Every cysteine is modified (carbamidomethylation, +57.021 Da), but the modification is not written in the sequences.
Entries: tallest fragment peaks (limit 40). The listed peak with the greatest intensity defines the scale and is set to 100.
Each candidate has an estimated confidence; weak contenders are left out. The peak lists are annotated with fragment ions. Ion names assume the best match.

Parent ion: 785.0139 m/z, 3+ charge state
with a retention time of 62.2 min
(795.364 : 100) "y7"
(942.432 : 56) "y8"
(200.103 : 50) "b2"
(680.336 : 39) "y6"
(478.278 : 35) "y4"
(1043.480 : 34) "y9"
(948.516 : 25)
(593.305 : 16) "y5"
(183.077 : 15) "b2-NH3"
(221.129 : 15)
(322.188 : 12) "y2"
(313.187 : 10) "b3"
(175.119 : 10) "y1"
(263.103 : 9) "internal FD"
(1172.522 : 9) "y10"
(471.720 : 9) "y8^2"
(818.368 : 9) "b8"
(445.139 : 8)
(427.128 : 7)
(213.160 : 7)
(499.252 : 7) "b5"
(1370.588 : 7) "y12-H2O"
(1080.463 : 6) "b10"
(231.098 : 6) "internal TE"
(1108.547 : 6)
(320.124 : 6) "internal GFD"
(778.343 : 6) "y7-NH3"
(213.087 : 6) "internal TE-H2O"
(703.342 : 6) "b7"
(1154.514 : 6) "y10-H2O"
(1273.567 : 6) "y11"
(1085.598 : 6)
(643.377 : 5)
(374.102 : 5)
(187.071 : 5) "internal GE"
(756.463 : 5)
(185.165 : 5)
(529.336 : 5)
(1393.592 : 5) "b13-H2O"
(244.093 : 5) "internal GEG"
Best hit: AQLGEGFDFDTETFN[Deamidated]SDGVFR
Estimated probability: 0.99
Calculated monoisotopic mass: 2352.0182 Da; Bonds covered: 15 of 20; Organism: Synechocystis sp.; Residues whose order the peaks leave open: A1-Q2, G4-E5, G6-F7, F9-D10, G18-V19

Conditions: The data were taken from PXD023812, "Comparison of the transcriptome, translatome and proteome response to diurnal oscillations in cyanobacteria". Sample origin: Synechocystis sp. PCC 6803 substr. GT-I. The study asks why oscillating transcription under day-night cycles does not translate into oscillating protein levels in cyanobacteria. Synechocystis sp. PCC 6803 was grown in a turbidostat photobioreactor under an artificial sinusoidal day-night light regime and sampled at five diurnal time points in duplicate. The runs are the shotgun proteomics layer of a transcriptome, translatome and proteome comparison. The protease used was trypsin. Spectra were acquired by HCD fragmentation; the instrument was Q Exactive HF.